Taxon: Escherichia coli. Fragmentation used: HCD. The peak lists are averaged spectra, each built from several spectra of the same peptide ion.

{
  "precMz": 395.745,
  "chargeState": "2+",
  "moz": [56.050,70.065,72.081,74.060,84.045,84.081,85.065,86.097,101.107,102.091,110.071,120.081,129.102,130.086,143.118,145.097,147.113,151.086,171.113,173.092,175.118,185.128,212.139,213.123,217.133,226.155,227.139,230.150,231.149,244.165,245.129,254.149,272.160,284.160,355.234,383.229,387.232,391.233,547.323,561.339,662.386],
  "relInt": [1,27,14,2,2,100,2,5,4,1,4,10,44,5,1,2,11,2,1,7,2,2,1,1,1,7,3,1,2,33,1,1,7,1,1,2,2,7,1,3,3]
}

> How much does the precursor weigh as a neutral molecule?
It is 789.475 Da, since (m/z − 1.00728) × 2 gives that value.

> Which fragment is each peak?
147.113,y_1 +K
244.165,y_2 +P
391.233,y_3 +F
561.339,y_5 +AV
662.386,y_6 +T
230.150,b_2 +KT
547.323,b_5 +AVF
129.102,y_1-H2O
130.086,y_1-NH3
226.155,y_2-H2O
227.139,y_2-NH3
212.139,b_2-H2O
213.123,b_2-NH3
284.160,b_3-NH3
383.229,b_4-NH3
101.107,a_1
387.232,precursor-NH3++
254.149,internal-TAV-H2O
272.160,internal-TAV
70.065,imm(P)
72.081,imm(V)
74.060,imm(T)
84.081,imm(K-NH3)
120.081,imm(F)

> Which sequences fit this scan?
KTAVFPK (prob. 99%)